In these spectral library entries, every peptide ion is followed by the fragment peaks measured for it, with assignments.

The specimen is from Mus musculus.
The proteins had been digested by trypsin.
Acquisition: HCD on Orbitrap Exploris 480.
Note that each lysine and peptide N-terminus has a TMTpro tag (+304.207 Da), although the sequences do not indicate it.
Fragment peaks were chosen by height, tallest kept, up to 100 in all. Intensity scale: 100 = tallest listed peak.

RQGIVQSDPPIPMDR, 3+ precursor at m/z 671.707
	825.434 100.0 = y7
	594.841 46.6 = b8²⁺
	175.120 25.7 = y1
	1033.554 21.7
	518.243 17.9 = y4
	728.382 13.5 = y6
	1032.550 11.4
	1188.672 10.1 = b8
	651.321 9.8 = internal PPIPMD
	1028.541 9.6
	501.216 9.2 = y4-NH3
	1031.548 7.3
	530.304 6.9
	808.407 6.3 = y7-NH3
	415.783 6.1
	1027.541 5.6
	413.222 5.6 = y7²⁺
	742.458 5.6 = b4-NH3
	629.373 5.6 = b3-NH3
	451.323 5.5
	481.776 5.3
	929.995 5.3
	493.810 5.1 = b6²⁺
	585.835 5.1 = b8-H2O²⁺
	183.150 5.1 = internal PI-CO
	336.177 4.8
	807.424 4.5 = y7-H2O
	928.991 4.4
	315.190 4.4 = b3-NH3²⁺
	643.367 4.3 = b9²⁺
	308.199 4.3 = internal PPI
	558.848 4.2
	641.315 4.1
	344.130 3.9 = internal PMD
	442.277 3.9
	841.528 3.7 = b5-NH3
	458.209 3.5
	572.847 3.4
	305.216 3.4 = cleaved tag
	429.780 3.2 = b5²⁺
	926.487 3.1
	666.034 3.0 = precursor-NH3³⁺
	230.172 3.0
	522.361 2.9
	593.397 2.9
	348.669 2.9
	759.484 2.8 = b4
	631.327 2.7 = y5
	765.401 2.7
	467.778 2.6
	858.555 2.6 = b5
	207.644 2.5
	201.107 2.5 = internal PM-CO
	404.287 2.4
	211.146 2.3 = internal PI
	1144.691 2.2
	962.549 2.2
	691.895 2.2 = b10²⁺
	1059.541 2.2
	1062.551 2.2
	1116.690 2.1
	479.812 2.1
	361.157 2.0
	566.351 2.0
	668.348 1.9
	229.102 1.9 = internal PM
	1061.546 1.9
	1016.528 1.9
	1155.554 1.9 = y10
	136.076 1.8
	450.726 1.8
	961.572 1.8
	770.356 1.8
	231.163 1.8 = b1²⁺
	920.482 1.8
	1026.539 1.7
	533.328 1.7
	594.339 1.7
	744.336 1.7
	1171.646 1.7 = b8-NH3
	414.282 1.6
	555.361 1.6
	153.103 1.6
	776.418 1.6
	195.114 1.6 = internal PP
	1014.535 1.5
	748.434 1.5 = b11²⁺
	273.122 1.5 = y2-NH3
	221.642 1.5
	621.872 1.5
	404.164 1.4 = y3-NH3
	802.386 1.4
	388.290 1.4
	559.322 1.4
	195.089 1.4
	293.116 1.4
	642.393 1.4
	714.464 1.4
	1045.651 1.3
	230.116 1.3
How sure: confident, 99%

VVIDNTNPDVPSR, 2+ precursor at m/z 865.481
	458.275 100.0 = y4
	1575.836 62.4
	1574.833 49.5
	1000.495 47.6
	1570.819 47.0
	404.286 41.2 = b1
	1569.819 37.0
	999.493 35.4 = y9
	1573.828 35.4
	1327.676 29.8
	359.206 26.2 = y3
	503.355 22.9 = b2
	376.290 16.8 = a1
	342.180 16.6 = y3-NH3
	731.468 16.5 = b4
	1228.608 15.9
	230.172 15.2
	305.217 15.1 = cleaved tag
	175.120 15.0 = y1
	1273.690 13.8
	670.355 12.8 = y6
	616.440 11.6 = b3
	1061.607 11.5
	1568.820 10.7
	1557.808 9.7
	1115.523 9.3
	1326.676 7.9 = y12
	1553.796 7.2
	1060.603 7.1 = b7
	1426.748 7.1
	1552.796 6.6
	1114.522 6.6 = y10
	1227.603 5.7 = y11
	846.513 5.3
	1555.810 5.3
	1501.792 5.0
	213.088 4.8 = internal PD
	856.974 4.8 = precursor-NH3²⁺
	768.377 4.4
	983.471 4.3
	1372.754 4.3
	299.174 4.2
	653.328 4.2 = y6-NH3
	784.402 4.2 = y7
	1272.682 3.9 = b9
	1603.836 3.9
	440.265 3.9 = y4-H2O
	233.182 3.8
	245.126 3.5 = y2-NH3
	886.452 3.5
	451.323 3.4
	1097.495 3.4 = y10-NH3
	646.415 3.3
	1483.770 3.2
	185.094 3.2 = internal PS
	947.564 3.1 = b6 M+1
	158.094 3.0 = y1-NH3
	575.352 3.0
	538.264 3.0
	946.559 2.9 = b6
	783.473 2.9
	843.971 2.8
	226.609 2.7
	1601.822 2.7
	856.566 2.6
	588.443 2.5 = a3
	704.396 2.5
	555.293 2.4 = y5-H2O
	885.451 2.4 = y8
	312.157 2.4 = internal PDV
	672.791 2.3
	845.506 2.3 = b5
	173.151 2.3
	1440.843 2.3
	388.291 2.2
	556.276 2.2 = y5-NH3
	248.196 2.2
	388.389 2.2
	232.179 2.1
	202.120 2.1
	1322.125 2.0
	322.243 1.9
	185.998 1.9
	361.418 1.9
	365.875 1.9
	159.906 1.8
	271.010 1.8
	492.792 1.8
	421.552 1.7
	555.325 1.7
How sure: confident, 99%

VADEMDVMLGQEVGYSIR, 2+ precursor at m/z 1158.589
	442.281 100.0
	1501.776 77.9
	1352.716 67.7 = y12 M+1
	451.323 67.3
	175.120 65.4 = y1
	305.216 56.4 = cleaved tag
	659.446 54.3
	1351.713 51.7 = y12
	433.276 47.8
	404.286 45.0 = b1
	1913.889 44.2
	1727.824 44.2
	2156.026 41.5
	230.172 40.3
	772.531 39.6
	975.623 39.0
	546.361 36.9
	590.352 36.7 = b3
	965.459 33.6 = b6
	268.168 32.0
	136.077 29.7 = imm. Y
	719.394 25.1 = b4
	482.264 24.9
	2160.047 24.9
	1252.646 24.9 = y11
	120.082 24.3
	376.291 24.2 = a1
	1009.520 23.6 = y9 M+1
	765.485 23.0
	548.377 22.8
	1008.519 21.3 = y9
	406.265 21.3
	1598.793 21.2
	1064.536 21.0 = b7
	1842.856 20.1
	682.378 19.9
	579.384 19.0
	233.182 18.7
	694.394 18.2 = y6
	817.380 17.4
	1150.084 15.7 = precursor-NH3²⁺
	608.355 15.0
	555.365 14.7
	562.357 14.6 = a3
	573.306 14.5
	169.099 14.2
	1195.573 13.4 = b8
	1467.741 13.3
	493.298 13.3
	1022.628 13.2
	1139.617 13.2
	935.598 13.1
	475.323 12.9 = b2
	751.403 12.8
	1126.126 12.7
	1195.724 12.6
	823.438 12.6 = y7
	232.178 12.4
	2139.020 12.4
	1121.603 12.4 = y10
	1709.815 11.1 = y15-NH3
	1726.828 11.1 = y15
	288.136 11.1
	725.423 10.7
	678.453 10.7
	420.245 10.5
	1150.200 10.5
	211.146 10.2
	1194.717 10.1
	583.309 10.1
	874.476 10.0
	2144.021 9.9
	418.303 9.9
	1176.702 9.9
	340.190 9.7
	367.236 9.7
	661.390 9.7
	861.388 9.5
	1223.743 9.1
	339.242 9.1
	555.315 9.0
	2155.038 9.0
	564.408 9.0
	1295.782 8.9
	226.608 8.9
	155.082 8.9
	158.094 8.8 = y1-NH3
	388.292 8.7
	1096.957 8.6
	183.151 8.5
	1027.597 8.5
	595.325 8.4 = y5
	633.393 8.4
	1399.594 8.1
	337.189 8.1
	312.169 8.1
	329.137 7.7
	802.500 7.6
	1231.656 7.6
	733.230 7.5
How sure: confident, 99%